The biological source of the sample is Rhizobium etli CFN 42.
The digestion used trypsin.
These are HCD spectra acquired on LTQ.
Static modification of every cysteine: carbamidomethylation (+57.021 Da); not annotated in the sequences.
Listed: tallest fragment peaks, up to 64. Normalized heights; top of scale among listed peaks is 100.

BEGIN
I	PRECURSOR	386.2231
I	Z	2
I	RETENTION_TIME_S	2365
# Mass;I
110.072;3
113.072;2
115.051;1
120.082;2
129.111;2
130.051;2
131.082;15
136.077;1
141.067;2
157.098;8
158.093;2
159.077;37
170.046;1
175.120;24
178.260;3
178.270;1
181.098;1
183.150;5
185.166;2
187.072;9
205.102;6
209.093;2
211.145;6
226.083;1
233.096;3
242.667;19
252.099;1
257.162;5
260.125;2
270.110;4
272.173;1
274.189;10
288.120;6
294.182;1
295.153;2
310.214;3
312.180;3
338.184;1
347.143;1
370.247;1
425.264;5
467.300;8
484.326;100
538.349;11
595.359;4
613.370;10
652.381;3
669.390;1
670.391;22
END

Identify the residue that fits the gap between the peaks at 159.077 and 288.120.
A difference of 129.043 is observed; it matches glutamate (E), residue mass 129.043.

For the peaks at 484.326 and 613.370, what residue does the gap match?
The two peaks differ by 129.044; this matches glutamate (E), residue mass 129.043.

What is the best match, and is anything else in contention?
TGEPLVR (confidence 0.99)

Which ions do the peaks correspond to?
- 131.082: a2+
- 141.067: b2-H2O+
- 158.093: y1-NH3+
- 159.077: b2+
- 175.120: y1+
- 183.150: internal-PL-CO
- 187.072: internal-GE
- 211.145: internal-PL
- 242.667: y4++
- 257.162: y2-NH3+
- 260.125: a3+
- 270.110: b3-H2O+
- 274.189: y2+
- 288.120: b3+
- 310.214: internal-PLV
- 370.247: y3-NH3+
- 467.300: y4-NH3+
- 484.326: y4+
- 595.359: y5-H2O+
- 613.370: y5+
- 652.381: y6-H2O+
- 670.391: y6+